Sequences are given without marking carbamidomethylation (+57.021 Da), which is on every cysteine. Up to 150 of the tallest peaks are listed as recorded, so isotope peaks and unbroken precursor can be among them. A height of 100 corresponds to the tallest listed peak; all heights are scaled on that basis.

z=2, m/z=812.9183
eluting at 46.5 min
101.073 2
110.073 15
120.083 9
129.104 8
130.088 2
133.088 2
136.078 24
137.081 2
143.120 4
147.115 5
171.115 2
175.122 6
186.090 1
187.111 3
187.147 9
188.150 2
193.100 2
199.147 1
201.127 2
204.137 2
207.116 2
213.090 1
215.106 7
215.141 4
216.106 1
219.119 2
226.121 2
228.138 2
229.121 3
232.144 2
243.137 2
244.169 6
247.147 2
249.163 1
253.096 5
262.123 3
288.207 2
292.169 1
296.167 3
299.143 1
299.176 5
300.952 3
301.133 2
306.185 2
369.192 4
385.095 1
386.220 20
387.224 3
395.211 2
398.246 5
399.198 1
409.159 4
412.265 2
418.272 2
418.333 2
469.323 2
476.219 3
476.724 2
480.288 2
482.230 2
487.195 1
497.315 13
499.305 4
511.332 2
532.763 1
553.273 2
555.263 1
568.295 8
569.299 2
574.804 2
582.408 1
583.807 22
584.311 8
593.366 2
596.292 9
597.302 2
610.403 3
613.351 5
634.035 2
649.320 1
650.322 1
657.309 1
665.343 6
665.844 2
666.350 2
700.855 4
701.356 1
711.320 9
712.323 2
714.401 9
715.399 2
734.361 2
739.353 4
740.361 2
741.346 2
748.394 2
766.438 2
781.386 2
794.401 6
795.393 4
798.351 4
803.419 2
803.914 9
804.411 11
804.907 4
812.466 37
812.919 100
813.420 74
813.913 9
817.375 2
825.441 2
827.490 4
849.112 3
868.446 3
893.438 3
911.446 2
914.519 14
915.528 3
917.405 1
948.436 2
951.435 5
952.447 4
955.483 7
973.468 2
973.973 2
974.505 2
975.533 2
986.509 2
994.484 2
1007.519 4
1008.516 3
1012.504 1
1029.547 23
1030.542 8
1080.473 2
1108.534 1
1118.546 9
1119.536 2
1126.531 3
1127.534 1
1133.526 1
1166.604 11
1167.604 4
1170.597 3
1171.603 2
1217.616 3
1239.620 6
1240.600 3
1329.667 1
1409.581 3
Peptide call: (pyro)-QIAYHDSLTNLPNR, secure
Chemical formula: C71H109N21O23
Calculated mass: 1623.8005 Da
Mass error: +13.2 ppm
Matched intensity: 62%
Bond coverage: 11 of 13
Observed mass: 1623.822 Da
Ion assignments:
101.07,Imm-Q
110.07,Imm-H
136.08,Imm-Y
137.08,Imm-Y+i
175.12,y1
187.15,int LT-CO
188.15,int LT-CO+i
201.13,int SL
207.12,b2-H2O
215.14,int LT
228.14,int NL
253.10,int HD
296.17,b3
301.13,int YH
369.19,y3-NH3
386.22,y3
387.22,y3+i
499.31,y4
568.30,a5
569.30,a5+i
574.80,y10-H2O^2
583.81,y10^2
584.31,y10^2+i
596.29,b5
613.35,y5
665.34,y11^2
665.84,y11^2+i
666.35,y11^2+2i
700.86,y12^2
701.36,y12^2+i
711.32,b6
712.32,b6+i
714.40,y6
715.40,y6+i
748.39,y13-H2O^2
798.35,b7
803.91,prec-H2O^2
804.41,prec-NH3^2
804.91,prec-NH3^2+i
812.92,prec^2
813.42,prec^2+i
827.49,y7
911.45,b8
914.52,y8
915.53,y8+i
994.48,b9-H2O
1029.55,y9
1030.54,y9+i
1126.53,b10
1127.53,b10+i
1166.60,y10
1167.60,y10+i
1239.62,b11
1329.67,y11

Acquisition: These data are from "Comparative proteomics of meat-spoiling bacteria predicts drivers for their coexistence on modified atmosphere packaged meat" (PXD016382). Sample conditions: material: bacterial cells; medium: meat simulation medium; time: exponential growth phase. The digestion used trypsin. Precursors were fragmented using HCD; instrument: Q Exactive HF-X.